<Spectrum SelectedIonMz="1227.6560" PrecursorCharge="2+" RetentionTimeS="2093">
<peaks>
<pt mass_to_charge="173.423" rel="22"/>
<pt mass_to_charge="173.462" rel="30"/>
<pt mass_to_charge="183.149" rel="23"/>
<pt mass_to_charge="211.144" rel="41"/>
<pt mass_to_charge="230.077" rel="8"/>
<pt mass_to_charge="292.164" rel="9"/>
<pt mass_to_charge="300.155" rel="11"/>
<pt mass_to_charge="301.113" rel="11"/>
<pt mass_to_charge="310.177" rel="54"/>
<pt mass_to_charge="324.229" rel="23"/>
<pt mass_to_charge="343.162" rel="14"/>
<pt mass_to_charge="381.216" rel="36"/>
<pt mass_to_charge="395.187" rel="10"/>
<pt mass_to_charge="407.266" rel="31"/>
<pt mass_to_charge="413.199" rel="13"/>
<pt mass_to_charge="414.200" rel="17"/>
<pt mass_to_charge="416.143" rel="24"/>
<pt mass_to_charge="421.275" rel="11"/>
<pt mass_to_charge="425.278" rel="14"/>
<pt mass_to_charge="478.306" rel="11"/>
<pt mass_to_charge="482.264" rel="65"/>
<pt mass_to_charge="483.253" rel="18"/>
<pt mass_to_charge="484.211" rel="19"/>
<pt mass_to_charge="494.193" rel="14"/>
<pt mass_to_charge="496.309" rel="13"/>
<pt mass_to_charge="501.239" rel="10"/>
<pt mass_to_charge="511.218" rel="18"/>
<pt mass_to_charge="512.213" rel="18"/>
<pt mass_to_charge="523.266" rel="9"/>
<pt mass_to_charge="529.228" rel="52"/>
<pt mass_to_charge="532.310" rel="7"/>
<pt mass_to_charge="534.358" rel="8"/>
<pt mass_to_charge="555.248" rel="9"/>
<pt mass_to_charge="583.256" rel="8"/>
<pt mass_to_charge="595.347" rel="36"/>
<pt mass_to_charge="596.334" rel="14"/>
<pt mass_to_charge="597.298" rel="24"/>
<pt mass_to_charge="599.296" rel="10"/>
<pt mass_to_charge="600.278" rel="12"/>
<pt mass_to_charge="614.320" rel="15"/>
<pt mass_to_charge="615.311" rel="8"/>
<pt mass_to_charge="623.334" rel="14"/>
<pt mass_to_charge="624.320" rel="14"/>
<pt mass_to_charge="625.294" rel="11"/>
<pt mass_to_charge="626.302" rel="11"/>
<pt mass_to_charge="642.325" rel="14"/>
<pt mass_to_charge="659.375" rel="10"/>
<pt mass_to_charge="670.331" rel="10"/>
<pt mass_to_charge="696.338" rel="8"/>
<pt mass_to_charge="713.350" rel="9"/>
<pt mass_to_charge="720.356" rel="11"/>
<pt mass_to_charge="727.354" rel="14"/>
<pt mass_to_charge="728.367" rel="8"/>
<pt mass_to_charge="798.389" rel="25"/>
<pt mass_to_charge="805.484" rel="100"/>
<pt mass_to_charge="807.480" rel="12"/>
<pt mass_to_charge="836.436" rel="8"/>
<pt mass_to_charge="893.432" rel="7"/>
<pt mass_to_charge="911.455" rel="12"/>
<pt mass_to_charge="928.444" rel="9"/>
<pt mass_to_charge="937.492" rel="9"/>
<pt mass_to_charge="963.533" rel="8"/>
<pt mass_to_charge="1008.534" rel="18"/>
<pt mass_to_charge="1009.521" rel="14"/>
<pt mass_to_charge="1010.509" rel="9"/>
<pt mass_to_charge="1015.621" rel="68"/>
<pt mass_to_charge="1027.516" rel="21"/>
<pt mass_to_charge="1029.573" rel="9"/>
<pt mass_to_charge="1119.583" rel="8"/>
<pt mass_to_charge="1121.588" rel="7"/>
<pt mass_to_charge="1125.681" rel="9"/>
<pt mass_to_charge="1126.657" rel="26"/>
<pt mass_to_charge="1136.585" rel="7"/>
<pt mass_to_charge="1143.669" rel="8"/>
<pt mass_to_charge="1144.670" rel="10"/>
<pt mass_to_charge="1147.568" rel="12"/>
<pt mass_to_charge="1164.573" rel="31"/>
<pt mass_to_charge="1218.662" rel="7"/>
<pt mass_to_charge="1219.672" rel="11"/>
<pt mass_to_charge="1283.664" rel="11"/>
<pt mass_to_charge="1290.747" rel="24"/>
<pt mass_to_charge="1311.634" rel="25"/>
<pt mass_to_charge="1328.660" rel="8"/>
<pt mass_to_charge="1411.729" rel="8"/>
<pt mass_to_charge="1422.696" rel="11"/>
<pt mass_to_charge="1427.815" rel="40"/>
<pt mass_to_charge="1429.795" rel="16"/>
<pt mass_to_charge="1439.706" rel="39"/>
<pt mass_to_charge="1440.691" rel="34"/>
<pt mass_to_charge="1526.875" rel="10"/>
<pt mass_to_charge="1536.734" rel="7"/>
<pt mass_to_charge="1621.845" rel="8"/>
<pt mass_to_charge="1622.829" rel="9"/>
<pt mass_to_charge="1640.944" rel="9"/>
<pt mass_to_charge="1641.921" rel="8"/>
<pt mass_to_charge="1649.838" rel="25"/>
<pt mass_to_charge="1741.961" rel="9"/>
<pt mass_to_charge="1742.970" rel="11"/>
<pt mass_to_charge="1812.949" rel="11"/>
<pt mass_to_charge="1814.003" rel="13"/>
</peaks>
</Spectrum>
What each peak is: y2 +YK = 310.177 | y3 +A = 381.216 | y4 +T = 482.264 | y5 +L = 595.347 | y7 +PL = 805.484 | y9 +PL = 1015.621 | y10 +Q = 1143.669 | y11 +F = 1290.747 | y12 +H = 1427.815 | y13 +V = 1526.875 | y14 +N = 1640.944 | y15 +T = 1741.961 | y17^2+ +IA = 963.533 | b3 +LGE = 300.155 | b4 +N = 414.200 | b5 +D = 529.228 | b7 +IA = 713.350 | b9 +TN = 928.444 | b10 +V = 1027.516 | b11 +H = 1164.573 | b12 +F = 1311.634 | b13 +Q = 1439.706 | b13^2+ = 720.356 | b14 +P = 1536.734 | b15 +L = 1649.838 | y2-H2O = 292.164 | y10-H2O = 1125.681 | y10-NH3 = 1126.657 | b5-H2O = 511.218 | b6-NH3 = 625.294 | a15 = 1621.845 | prec-H2O^2+ = 1218.662 | int(PL-CO) = 183.149 | int(PL) = 211.144 | int(ND) = 230.077 | int(GEN) = 301.113 | int(LPL) = 324.229 | int(NDI) = 343.162 | int(GEND) = 416.143 | int(PLLT) = 425.278 | int(PLLTAY) = 659.375 | y10 isotope = 1144.670 | y15 isotope = 1742.970
Peptide: LGENDIATNVHFQPLPLLTAYK
Match confidence: 99%
Monoisotopic mass: 2453.2955 Da
Backbone bonds with an ion: 16 of 21
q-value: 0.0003
Observed mass: 2453.297 Da

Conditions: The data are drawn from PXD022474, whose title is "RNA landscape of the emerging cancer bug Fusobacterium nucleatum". The sample derives from Fusobacterium nucleatum subsp. nucleatum ATCC 23726. Sample details: strain: ATCC 23726. Digest: trypsin. MS instrument: Orbitrap Fusion | fragmentation: HCD.